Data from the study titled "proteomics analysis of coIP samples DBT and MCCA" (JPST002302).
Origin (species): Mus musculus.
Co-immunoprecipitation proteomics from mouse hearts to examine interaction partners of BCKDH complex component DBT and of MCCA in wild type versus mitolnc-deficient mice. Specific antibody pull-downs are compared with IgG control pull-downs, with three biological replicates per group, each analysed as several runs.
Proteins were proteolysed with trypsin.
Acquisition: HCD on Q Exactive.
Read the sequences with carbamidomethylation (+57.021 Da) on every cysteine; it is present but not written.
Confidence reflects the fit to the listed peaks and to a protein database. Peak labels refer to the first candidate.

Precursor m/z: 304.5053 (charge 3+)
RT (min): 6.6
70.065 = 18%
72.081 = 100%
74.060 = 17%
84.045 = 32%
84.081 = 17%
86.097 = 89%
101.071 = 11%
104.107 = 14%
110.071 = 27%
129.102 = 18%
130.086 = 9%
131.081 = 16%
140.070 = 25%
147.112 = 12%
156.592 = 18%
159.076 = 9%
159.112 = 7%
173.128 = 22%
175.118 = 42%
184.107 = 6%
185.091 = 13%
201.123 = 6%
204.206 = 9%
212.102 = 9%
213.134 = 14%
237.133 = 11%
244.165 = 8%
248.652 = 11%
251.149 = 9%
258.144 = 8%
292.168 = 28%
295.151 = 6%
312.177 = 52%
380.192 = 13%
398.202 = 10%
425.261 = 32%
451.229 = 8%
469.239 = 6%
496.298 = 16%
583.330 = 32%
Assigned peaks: {"imm V": 72.081, "imm T": 74.060, "imm Q-NH3": 84.045, "imm L/I": 86.097, "a1+": 101.071, "imm H": 110.071, "int. SA-CO": 131.081, "y2++": 156.592, "int. SA": 159.076, "int. TV-CO": 173.128, "y1+": 175.118, "int. TV": 201.123, "b2-H2O+": 212.102, "y3++": 213.134, "y4++": 248.652, "int. LH": 251.149, "int. VSA": 258.144, "y5++": 292.168, "y2-NH3+": 295.151, "y2+": 312.177, "b4-H2O+": 398.202, "y3+": 425.261, "b5-H2O+": 469.239, "y4+": 496.298, "y5+": 583.330}
Best match: QTVSALHR 0.99
Modifications: none | Formula: C38H66N14O12 | Calculated monoisotopic mass: 910.4985 Da | Explained intensity: 77% | Cleavages seen: 5 of 7 | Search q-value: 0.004 | Stretches of unproven order: Q1-V3